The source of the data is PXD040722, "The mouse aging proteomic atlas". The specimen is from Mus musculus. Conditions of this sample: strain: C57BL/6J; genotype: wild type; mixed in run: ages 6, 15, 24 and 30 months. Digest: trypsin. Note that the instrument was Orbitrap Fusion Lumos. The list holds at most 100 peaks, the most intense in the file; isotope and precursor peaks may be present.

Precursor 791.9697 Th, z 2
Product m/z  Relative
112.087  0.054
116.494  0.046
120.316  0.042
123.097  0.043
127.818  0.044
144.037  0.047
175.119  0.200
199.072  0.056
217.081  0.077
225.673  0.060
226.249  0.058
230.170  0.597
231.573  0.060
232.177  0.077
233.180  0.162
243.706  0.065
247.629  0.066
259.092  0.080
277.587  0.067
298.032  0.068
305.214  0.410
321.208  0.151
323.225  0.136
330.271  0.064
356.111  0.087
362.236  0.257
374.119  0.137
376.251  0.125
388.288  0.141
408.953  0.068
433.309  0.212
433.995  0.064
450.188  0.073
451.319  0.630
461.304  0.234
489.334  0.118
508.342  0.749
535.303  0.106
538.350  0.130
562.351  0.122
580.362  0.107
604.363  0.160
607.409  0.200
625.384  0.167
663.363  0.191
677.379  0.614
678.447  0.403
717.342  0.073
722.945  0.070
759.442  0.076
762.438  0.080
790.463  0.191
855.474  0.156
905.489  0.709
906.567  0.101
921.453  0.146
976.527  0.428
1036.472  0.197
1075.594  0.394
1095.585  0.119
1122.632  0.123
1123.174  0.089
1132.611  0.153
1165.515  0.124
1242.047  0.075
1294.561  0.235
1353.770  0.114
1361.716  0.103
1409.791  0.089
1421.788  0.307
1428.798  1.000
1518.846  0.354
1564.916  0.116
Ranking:
1. (tmtpro)-GVTDLDAVGK(tmtpro), 0.99
Modifications: a TMTpro tag on the N-terminus and a TMTpro tag on K10
Theoretical neutral mass: 1581.9223 Da
Precursor mass error: +1.6 ppm
Intensity explained: 43%
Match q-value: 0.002
Measured neutral mass: 1581.925 Da
Residues whose order the peaks leave open: L5-D6
What each peak is: y1 at 451.319, y2 at 508.342, y3 at 607.409, y4 at 678.447, y8 at 1122.632, b1 at 362.236, b2 at 461.304, b3 at 562.351, b4 at 677.379, b6 at 905.489, b7 at 976.527, b8 at 1075.594, b9 at 1132.611, a2 at 433.309, internal TD-H2O at 199.072, internal TD at 217.081, cleaved tag at 305.214